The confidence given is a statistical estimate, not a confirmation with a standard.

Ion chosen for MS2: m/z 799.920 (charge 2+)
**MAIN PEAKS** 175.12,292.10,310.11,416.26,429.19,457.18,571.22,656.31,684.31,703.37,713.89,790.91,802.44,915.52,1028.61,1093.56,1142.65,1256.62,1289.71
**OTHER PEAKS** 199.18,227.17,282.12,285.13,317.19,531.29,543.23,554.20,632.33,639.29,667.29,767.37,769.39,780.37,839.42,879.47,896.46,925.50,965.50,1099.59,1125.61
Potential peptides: {"DGHFNILVATDVAAR": "99%"}
Mods: none | Chemical formula: C70H111N21O22 | Theoretical neutral mass: 1597.8213 Da | Intensity explained: 90% | Backbone bonds with an ion: 12 of 14 | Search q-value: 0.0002 | Precursor neutral mass: 1597.825 Da | Order not shown by the fragments: D1-G2
Assigned peaks: y1 +R (175.12), y3 +AA (317.19), y4 +V (416.26), y5 +D (531.29), y6 +T (632.33), y7 +A (703.37), y8 +V (802.44), y9 +L (915.52), y10 +I (1028.61), y11 +N (1142.65), y12 +F (1289.71), y13 2+ +H (713.89), b3 +DGH (310.11), b4 +F (457.18), b5 +N (571.22), b6 +I (684.31), b8 +LV (896.46), b3-H2O (292.10), b5-NH3 (554.20), b6-NH3 (667.29), b7-NH3 (780.37), a3 (282.12), a4 (429.19), a5 (543.23), a6 (656.31), p-H2O 2+ (790.91), internal IL-CO (199.18), internal IL (227.17), internal HF (285.13)

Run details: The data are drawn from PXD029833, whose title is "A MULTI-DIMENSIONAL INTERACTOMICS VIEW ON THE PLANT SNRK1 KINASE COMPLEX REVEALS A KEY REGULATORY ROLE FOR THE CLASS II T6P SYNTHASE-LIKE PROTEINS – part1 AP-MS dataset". Species of origin: Arabidopsis thaliana. The proteins underwent trypsin digestion.